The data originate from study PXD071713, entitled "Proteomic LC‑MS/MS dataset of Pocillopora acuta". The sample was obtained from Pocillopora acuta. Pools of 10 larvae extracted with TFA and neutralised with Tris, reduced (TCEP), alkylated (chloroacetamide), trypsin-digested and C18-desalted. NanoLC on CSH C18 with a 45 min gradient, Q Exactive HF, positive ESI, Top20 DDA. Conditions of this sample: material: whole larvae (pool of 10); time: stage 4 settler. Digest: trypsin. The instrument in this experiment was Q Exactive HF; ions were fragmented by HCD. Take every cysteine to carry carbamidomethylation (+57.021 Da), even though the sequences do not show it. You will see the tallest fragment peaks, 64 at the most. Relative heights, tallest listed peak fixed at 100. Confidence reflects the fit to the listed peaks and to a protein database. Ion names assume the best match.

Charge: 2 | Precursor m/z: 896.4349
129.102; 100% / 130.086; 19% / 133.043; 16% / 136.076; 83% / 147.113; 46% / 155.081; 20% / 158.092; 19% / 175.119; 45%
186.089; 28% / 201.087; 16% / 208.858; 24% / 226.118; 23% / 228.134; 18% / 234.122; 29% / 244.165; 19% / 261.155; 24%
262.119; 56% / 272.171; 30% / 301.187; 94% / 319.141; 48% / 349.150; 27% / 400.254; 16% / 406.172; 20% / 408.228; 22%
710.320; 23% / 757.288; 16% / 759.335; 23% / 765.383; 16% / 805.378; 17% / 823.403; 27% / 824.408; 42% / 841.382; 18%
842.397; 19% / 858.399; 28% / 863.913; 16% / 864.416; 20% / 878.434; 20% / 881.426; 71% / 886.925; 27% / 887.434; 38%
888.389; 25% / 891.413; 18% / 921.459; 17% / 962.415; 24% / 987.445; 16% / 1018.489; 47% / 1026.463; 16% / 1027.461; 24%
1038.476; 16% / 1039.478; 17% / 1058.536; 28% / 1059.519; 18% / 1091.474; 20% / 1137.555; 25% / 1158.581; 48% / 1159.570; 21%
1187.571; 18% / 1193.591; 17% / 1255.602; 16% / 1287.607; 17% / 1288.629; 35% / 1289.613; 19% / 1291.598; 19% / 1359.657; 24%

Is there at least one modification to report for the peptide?
The answer is no.

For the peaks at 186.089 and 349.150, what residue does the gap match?
gap=163.061; residue=tyrosine (Y); residue mass=163.063

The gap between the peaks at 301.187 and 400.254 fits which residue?
A difference of 99.067 is observed; it matches valine (V), residue mass 99.068.

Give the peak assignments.
y1 +K (147.11), y3 +PG (301.19), y4 +V (400.25), y11 (1158.58), b2 +NA (186.09), b3 +Y (349.15), b4 +G (406.17), y1-H2O (129.10), y1-NH3 (130.09), a2 (158.09), prec-H2O++ (887.43), Imm-Y (136.08)

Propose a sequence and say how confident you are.
NAYGVEPSESNMIVPGK
Confidence: very strong